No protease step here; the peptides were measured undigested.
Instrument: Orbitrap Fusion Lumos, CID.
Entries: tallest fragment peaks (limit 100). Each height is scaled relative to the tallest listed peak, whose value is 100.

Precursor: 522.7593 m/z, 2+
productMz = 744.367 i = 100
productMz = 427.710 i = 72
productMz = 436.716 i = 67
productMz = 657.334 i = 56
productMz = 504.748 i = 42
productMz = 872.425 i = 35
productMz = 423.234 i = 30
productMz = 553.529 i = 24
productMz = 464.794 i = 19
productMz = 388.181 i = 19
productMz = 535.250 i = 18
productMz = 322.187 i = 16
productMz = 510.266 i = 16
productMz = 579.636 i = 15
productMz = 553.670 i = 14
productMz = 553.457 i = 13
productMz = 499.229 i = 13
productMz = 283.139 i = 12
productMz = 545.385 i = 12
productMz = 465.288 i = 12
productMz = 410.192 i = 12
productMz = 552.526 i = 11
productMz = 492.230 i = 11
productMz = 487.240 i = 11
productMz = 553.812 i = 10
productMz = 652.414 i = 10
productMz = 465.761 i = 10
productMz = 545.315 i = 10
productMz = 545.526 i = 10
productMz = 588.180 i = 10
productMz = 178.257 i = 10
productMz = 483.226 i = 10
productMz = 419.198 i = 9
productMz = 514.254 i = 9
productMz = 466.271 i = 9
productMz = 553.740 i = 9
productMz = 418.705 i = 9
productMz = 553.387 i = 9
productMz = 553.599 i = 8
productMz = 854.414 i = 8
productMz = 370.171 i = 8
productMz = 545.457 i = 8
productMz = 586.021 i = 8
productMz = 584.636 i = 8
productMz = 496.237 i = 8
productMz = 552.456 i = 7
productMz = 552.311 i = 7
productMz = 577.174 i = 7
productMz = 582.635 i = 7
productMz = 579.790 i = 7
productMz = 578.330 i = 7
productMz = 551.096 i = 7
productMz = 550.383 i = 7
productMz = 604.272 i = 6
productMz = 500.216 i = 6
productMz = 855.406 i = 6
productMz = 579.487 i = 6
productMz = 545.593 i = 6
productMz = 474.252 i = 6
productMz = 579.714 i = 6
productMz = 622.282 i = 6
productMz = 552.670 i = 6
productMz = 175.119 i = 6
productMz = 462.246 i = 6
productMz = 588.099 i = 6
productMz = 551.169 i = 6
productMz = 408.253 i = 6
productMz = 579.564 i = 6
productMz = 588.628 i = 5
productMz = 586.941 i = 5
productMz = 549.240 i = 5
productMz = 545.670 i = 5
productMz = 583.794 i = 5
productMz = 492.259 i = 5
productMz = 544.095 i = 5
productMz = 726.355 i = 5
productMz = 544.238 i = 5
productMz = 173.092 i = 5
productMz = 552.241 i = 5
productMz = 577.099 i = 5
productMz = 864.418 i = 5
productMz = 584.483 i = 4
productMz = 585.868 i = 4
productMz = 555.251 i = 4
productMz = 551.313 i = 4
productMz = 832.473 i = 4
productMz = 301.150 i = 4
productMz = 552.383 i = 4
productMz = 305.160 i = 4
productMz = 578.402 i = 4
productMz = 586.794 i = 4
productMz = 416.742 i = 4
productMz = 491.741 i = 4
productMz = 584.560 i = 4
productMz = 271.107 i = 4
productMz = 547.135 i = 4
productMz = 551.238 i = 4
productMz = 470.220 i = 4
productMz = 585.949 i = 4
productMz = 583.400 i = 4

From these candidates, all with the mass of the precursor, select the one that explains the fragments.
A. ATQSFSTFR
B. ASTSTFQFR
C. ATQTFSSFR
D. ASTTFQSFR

(A)

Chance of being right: 0.99
Peaks accounted for:
173.092: b2+
175.119: y1+
283.139: b3-H2O+
301.150: b3+
305.160: y2-NH3+
322.187: y2+
370.171: b4-H2O+
388.181: b4+
423.234: y3+
427.710: y7-H2O++
436.716: y7++
483.226: int FSTF
487.240: y8++
492.259: y4-H2O+
510.266: y4+
535.250: b5+
604.272: b6-H2O+
622.282: b6+
657.334: y5+
726.355: y6-H2O+
744.367: y6+
854.414: y7-H2O+
855.406: y7-NH3+
872.425: y7+